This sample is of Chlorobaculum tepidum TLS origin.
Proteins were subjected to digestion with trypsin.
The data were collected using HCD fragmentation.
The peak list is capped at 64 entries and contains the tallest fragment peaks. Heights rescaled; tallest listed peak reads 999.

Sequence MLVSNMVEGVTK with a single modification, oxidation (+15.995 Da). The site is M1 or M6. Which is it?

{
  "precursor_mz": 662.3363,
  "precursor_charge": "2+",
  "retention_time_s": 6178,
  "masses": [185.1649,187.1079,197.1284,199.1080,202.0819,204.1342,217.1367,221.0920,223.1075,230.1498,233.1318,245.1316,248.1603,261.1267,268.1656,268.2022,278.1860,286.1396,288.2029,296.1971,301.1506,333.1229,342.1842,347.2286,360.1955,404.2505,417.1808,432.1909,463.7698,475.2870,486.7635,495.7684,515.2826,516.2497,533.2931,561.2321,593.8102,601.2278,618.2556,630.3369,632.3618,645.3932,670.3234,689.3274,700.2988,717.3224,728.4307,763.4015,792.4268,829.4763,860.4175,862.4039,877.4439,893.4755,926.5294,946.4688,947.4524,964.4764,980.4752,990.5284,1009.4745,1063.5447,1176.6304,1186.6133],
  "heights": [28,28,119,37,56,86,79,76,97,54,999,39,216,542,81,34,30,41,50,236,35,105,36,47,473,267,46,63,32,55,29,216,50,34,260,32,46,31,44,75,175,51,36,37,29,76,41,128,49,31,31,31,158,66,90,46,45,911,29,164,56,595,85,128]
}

For b2 at 261.1267, y9 at 964.4764 and y10 at 1063.5447, M1 gives a match and placement on M6 gives none. With the modification at M1, the peptide reads M[+15.9949]LVSNMVEGVTK.

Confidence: secure
Interpreted peaks: 248.1603 (y2); 347.2286 (y3); 404.2505 (y4); 533.2931 (y5); 632.3618 (y6); 763.4015 (y7); 877.4439 (y8); 964.4764 (y9); 1063.5447 (y10); 1176.6304 (y11); 261.1267 (b2); 360.1955 (b3); 230.1498 (y2-18); 515.2826 (y5-18); 860.4175 (y8-17); 946.4688 (y9-18); 947.4524 (y9-17); 197.1284 (b2-64); 296.1971 (b3-64); 342.1842 (b3-18); 233.1318 (a2); 630.3369 (precursor-64^2); 187.1079 (int VS); 202.0819 (int SN); 286.1396 (int VEG); 301.1506 (int VSN); 333.1229 (int SNM); 417.1808 (int MVEG); 432.1909 (int VSNM)